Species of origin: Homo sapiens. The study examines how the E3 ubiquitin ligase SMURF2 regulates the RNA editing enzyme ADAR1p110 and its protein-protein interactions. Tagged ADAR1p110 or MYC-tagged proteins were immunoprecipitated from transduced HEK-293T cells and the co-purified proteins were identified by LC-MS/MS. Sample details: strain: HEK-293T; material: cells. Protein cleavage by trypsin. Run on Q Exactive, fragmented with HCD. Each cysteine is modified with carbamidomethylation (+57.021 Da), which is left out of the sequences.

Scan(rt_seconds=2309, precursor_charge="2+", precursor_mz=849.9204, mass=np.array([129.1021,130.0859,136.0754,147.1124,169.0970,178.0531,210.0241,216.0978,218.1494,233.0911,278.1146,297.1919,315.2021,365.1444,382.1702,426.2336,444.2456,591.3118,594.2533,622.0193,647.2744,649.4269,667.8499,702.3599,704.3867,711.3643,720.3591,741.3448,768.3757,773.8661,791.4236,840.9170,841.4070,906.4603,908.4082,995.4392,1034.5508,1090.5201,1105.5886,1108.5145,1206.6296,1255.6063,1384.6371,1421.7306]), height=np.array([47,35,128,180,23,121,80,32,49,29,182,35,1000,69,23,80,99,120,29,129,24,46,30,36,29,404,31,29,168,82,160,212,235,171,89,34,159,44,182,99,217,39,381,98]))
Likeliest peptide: YNSQTAKDSIFEPAK
Assignment confidence: 0.99
Alternative assignments: -
Chemical formula: C75H115N19O26; Error: +0.1 ppm; Share of listed intensity explained: 90%; Bond coverage: 14 of 14; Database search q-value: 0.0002; Source protein: Double-stranded RNA-specific adenosine deaminase (ADAR, P55265); Protein positions: 930-944; Observed mass: 1697.826 Da
Ion assignments:
mz,ion
129.1021,y(1)-H2O
130.0859,y(1)-NH3
136.0754,Imm-Y
147.1124,y(1)
169.0970,int. PA
216.0978,int. SQ
218.1494,y(2)
278.1146,b(2)
297.1919,y(3)-H2O
315.2021,y(3)
365.1444,b(3)
426.2336,y(4)-H2O
444.2456,y(4)
591.3118,y(5)
594.2533,b(5)
647.2744,b(6)-H2O
667.8499,y(12)^2
702.3599,y(13)-H2O^2
704.3867,y(6)
711.3643,y(13)^2
741.3448,b(13)^2
768.3757,y(14)^2
791.4236,y(7)
840.9170,precursor-H2O^2
841.4070,precursor-NH3^2
906.4603,y(8)
908.4082,b(8)
995.4392,b(9)
1034.5508,y(9)
1090.5201,b(10)-H2O
1105.5886,y(10)
1108.5145,b(10)
1206.6296,y(11)
1255.6063,b(11)
1384.6371,b(12)
1421.7306,y(13)